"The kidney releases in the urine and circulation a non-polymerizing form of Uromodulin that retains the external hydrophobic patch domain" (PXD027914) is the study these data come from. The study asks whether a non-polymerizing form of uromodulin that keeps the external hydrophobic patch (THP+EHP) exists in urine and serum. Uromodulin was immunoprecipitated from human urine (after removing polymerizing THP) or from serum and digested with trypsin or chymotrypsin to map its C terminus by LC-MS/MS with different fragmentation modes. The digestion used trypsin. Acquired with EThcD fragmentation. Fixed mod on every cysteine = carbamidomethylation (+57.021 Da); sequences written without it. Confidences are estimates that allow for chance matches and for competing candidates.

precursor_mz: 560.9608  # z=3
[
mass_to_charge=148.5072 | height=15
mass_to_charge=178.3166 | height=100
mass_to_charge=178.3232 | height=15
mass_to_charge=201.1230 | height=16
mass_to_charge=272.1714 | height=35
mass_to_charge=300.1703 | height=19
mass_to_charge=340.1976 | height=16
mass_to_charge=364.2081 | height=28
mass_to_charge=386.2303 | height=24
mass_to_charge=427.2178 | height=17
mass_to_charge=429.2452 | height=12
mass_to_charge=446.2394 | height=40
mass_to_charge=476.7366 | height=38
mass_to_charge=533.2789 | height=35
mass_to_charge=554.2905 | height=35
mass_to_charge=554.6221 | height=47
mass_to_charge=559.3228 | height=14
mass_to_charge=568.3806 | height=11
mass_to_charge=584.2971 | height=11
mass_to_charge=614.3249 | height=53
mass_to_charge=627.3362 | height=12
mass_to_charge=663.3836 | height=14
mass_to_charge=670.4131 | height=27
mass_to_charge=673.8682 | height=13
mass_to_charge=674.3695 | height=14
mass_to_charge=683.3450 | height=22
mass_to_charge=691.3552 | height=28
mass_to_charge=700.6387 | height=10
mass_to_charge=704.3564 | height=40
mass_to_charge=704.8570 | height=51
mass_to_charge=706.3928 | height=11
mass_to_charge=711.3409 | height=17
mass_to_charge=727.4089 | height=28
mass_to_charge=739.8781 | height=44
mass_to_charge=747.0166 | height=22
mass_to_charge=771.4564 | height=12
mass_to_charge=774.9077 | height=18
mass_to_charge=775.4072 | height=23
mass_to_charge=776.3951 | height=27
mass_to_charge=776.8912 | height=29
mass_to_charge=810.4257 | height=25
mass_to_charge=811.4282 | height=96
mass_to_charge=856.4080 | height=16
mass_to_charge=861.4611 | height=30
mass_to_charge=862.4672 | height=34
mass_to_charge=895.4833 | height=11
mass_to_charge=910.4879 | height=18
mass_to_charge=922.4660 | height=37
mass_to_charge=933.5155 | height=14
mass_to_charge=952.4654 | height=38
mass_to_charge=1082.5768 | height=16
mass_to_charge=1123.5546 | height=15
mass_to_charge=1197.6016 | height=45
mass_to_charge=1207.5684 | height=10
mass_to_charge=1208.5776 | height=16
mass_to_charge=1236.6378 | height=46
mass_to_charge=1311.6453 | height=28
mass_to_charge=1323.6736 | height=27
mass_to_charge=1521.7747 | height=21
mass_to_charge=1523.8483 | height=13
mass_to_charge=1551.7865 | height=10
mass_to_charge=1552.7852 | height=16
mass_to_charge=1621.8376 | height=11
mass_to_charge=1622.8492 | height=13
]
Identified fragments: y11^2+ 691.36, z7 861.46, z9 1123.55, z10 1236.64, z11^2+ 683.35, b2 300.17, b11^2+ 711.34, c3 446.24, c4 559.32, c5 706.39, c7 922.47, c10 1323.67, c12 1551.79, c12^2+ 776.40, z7+H 862.47, c12^2+ iso1 776.89, c12 iso1 1552.79
Candidate sequences:
* LWELFDTCIKDIK (prob. 99%)
PTMs: only the fixed ones | Theoretical neutral mass: 1679.8593 Da | Share of listed intensity explained: 26% | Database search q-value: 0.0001